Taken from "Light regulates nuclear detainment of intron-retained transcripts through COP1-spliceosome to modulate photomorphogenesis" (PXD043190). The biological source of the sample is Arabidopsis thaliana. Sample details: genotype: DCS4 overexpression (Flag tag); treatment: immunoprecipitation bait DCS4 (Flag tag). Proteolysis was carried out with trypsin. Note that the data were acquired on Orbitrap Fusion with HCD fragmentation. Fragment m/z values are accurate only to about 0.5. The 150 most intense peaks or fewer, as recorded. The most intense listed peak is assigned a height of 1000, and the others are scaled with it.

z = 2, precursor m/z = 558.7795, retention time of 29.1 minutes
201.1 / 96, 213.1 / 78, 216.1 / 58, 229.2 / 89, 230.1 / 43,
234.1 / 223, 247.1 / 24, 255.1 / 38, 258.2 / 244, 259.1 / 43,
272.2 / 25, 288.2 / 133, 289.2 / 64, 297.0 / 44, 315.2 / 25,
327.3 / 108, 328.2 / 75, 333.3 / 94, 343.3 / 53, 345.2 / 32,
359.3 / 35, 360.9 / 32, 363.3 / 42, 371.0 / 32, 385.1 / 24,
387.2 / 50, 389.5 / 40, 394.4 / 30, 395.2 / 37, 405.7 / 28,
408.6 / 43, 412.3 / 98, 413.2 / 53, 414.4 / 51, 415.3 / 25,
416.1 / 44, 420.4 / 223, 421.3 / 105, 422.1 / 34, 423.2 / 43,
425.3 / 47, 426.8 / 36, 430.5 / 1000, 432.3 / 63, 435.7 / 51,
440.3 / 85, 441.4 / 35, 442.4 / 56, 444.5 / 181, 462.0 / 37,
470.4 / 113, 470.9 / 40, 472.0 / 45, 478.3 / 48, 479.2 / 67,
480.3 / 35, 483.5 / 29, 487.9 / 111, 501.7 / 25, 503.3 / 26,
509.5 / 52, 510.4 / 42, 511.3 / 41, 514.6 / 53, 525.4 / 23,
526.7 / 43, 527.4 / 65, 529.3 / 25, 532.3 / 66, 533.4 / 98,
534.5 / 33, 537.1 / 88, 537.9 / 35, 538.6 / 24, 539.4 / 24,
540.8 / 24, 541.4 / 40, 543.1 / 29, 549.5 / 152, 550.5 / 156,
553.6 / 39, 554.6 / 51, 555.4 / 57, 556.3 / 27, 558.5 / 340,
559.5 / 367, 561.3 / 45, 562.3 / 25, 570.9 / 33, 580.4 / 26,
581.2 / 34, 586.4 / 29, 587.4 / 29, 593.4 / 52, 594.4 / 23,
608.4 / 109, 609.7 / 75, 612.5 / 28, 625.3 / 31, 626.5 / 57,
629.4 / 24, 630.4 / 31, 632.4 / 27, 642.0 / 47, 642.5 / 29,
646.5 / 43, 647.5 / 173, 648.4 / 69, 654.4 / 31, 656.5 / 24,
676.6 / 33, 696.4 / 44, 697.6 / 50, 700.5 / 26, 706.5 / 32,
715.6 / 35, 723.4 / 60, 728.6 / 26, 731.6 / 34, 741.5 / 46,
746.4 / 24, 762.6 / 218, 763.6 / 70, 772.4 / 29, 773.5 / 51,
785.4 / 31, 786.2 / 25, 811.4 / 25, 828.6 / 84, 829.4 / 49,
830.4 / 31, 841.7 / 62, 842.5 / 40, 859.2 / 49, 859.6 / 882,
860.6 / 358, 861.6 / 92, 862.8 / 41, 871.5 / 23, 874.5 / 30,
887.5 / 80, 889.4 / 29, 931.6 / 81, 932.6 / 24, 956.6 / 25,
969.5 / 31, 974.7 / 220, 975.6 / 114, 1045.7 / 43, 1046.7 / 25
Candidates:
#1 AADPDNLSVSK - 99%
Modified residues: none; Formula: C46H77N13O19; Theoretical neutral mass: 1115.5459 Da; Precursor error: -1.3 ppm; Backbone bonds with an ion: 9 of 10; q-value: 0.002; Precursor neutral mass: 1115.544 Da; Cleavage: one end was not made by the enzyme; Order taken from the database: S10-K11
Peak annotations: y2 234.1 | b3 258.2 | a4 327.3 | y3 333.3 | y4 420.4 | y8^2 430.5 | b5 470.4 | y9^2 487.9 | y5 533.4 | y5 13C 534.5 | y6 647.5 | y6 13C 648.4 | y7 762.6 | y7 13C 763.6 | y8 859.6 | y8 13C 860.6 | y9 974.7 | y9 13C 975.6 | y10 1045.7 | y10 13C 1046.7